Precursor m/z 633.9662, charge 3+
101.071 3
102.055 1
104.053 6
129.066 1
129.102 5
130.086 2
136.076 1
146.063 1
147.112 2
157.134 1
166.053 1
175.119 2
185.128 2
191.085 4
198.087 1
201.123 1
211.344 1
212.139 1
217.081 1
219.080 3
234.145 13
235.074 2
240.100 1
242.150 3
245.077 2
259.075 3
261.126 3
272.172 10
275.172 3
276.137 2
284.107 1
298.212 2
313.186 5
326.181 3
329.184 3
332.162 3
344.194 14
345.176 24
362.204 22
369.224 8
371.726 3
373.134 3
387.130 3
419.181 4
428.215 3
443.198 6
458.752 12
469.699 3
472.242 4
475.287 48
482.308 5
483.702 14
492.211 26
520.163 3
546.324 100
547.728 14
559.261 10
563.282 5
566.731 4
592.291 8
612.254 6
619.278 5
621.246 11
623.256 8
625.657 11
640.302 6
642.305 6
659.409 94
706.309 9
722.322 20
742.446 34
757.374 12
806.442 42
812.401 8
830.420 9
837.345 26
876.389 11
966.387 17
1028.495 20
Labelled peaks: 147.112 -> y1, 234.145 -> y2, 362.204 -> y3, 475.287 -> y4, 546.324 -> y5, 659.409 -> y6, 806.442 -> y7, 235.074 -> b2, 623.256 -> b5, 722.322 -> b6, 837.345 -> b7, 419.181 -> b7²⁺, 966.387 -> b8, 483.702 -> b8²⁺, 547.728 -> b9²⁺, 621.246 -> b10²⁺, 129.102 -> y1-H2O, 130.086 -> y1-NH3, 344.194 -> y3-H2O, 345.176 -> y3-NH3, 742.446 -> y7-CH4SO, 458.752 -> y8-H2O²⁺, 157.134 -> int(LA-CO), 185.128 -> int(LA), 191.085 -> int(SM-CO), 217.081 -> int(DE-CO), 219.080 -> int(SM), 242.150 -> int(IQ), 245.077 -> int(DE), 261.126 -> int(M(+15.99)L), 298.212 -> int(LAI), 313.186 -> int(AIQ), 329.184 -> int(IQS), 332.162 -> int(M(+15.99)LA), 373.134 -> int(DEQ), 472.242 -> int(KEVD), 101.071 -> immonium Q, 102.055 -> immonium E, 104.053 -> immonium M
Rank 1: M(+15.99)SMKEVDEQM(+15.99)LAIQSK
Probability correct: 65%
Runners-up: MSM(+15.99)KEVDEQM(+15.99)LAIQSK (prob. 30%)
The fragments leave the site open.
From protein: Tubulin beta-3 chain (TUBB3, Q2T9S0)
Residues: 321-336

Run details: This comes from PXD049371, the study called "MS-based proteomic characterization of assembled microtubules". Source organism: Bos taurus. Microtubules pelleted, depolymerized, seeds removed; supernatant or tubulin stacked in NuPAGE gel, in-gel trypsin digestion; nanoLC C18 60 min gradient, Q Exactive HF MS/MS. The sample: material: purified brain tubulin; treatment: none (purified tubulin). Protease for the digest: trypsin. Run on Q Exactive HF.